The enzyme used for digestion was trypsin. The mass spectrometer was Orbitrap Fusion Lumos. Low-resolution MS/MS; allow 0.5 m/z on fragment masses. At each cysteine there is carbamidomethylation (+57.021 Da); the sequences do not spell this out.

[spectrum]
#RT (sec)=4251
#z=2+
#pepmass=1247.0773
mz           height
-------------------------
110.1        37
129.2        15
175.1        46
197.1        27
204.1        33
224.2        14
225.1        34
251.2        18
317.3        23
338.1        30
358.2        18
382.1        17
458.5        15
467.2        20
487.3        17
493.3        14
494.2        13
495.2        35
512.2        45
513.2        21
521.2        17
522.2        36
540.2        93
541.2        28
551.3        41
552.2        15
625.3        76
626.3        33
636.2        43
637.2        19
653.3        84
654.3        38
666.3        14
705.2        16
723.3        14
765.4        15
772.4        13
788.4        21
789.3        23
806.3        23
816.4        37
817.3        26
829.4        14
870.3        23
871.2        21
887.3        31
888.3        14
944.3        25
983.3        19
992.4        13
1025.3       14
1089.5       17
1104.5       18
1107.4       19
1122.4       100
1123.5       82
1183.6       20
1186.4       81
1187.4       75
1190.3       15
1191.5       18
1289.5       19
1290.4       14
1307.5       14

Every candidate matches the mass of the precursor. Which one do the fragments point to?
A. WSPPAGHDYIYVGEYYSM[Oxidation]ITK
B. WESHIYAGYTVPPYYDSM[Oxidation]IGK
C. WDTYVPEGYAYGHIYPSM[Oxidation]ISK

B - WESHIYAGYTVPPYYDSM[Oxidation]IGK. b and y ions matched: 2 for A, 15 for B and 1 for C.

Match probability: 99%
What each peak is: H immonium = 110.1, y1-H2O = 129.2, y2 = 204.1, y3 = 317.3, b4-H2O = 522.2, b4 = 540.2, b4 isotope = 541.2, y5 = 551.3, y5 isotope = 552.2, a5 = 625.3, b5 = 653.3, b5 isotope = 654.3, y6 = 666.3, a6 = 788.4, b6 = 816.4, y7 = 829.4, b7 = 887.3, b7 isotope = 888.3, b8 = 944.3, y8 = 992.4, b9 = 1107.4, y10 = 1186.4, y10 isotope = 1187.4, b11-H2O = 1289.5, b11-H2O isotope = 1290.4, b11 = 1307.5